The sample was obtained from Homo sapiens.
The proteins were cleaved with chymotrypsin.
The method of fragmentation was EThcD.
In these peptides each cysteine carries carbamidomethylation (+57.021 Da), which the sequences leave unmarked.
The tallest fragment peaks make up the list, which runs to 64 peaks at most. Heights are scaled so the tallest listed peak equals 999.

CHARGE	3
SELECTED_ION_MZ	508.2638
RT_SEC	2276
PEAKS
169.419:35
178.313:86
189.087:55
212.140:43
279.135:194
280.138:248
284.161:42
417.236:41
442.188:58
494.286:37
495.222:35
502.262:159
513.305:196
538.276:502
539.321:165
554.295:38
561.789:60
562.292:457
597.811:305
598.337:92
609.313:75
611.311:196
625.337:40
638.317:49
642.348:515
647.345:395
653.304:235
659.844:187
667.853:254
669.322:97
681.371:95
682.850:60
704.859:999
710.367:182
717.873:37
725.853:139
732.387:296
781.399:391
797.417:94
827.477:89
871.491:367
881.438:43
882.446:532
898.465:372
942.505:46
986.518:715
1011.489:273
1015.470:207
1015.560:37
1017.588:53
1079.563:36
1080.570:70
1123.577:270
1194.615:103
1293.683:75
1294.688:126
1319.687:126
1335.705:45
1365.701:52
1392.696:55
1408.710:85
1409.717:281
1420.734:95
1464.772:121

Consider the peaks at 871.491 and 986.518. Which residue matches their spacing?
The separation is 115.027, consistent with aspartate (D) at residue mass 115.027.

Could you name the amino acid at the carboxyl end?
Leucine or isoleucine (L/I).

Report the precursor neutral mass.
By the relation M = (m/z − 1.00728) × 3, M is 1521.770 Da.

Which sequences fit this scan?
STLPPETKDHAVDL (99%)

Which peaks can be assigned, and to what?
{"c13^2": 704.86, "c9": 986.52, "z8": 882.45, "c6": 642.35, "z5": 538.28, "c10^2": 562.29, "c12^2": 647.35, "z7": 781.40, "y8": 898.47, "c8": 871.49, "c11^2": 597.81, "z9": 1011.49, "c10": 1123.58, "y12^2": 667.85, "z6": 653.30, "c5": 513.31, "y11^2": 611.31, "z12^2": 659.84, "z13^2": 710.37, "p-H2O^3": 502.26, "z12+H": 1319.69, "c11": 1194.62, "y6": 669.32, "z13+H": 1420.73, "y7": 797.42, "c13": 1408.71, "c12": 1293.68, "b2": 189.09, "y8-NH3": 881.44, "b3-H2O": 284.16, "y4": 417.24, "y5": 554.30}

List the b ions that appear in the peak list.
b2.

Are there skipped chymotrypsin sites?
No, none.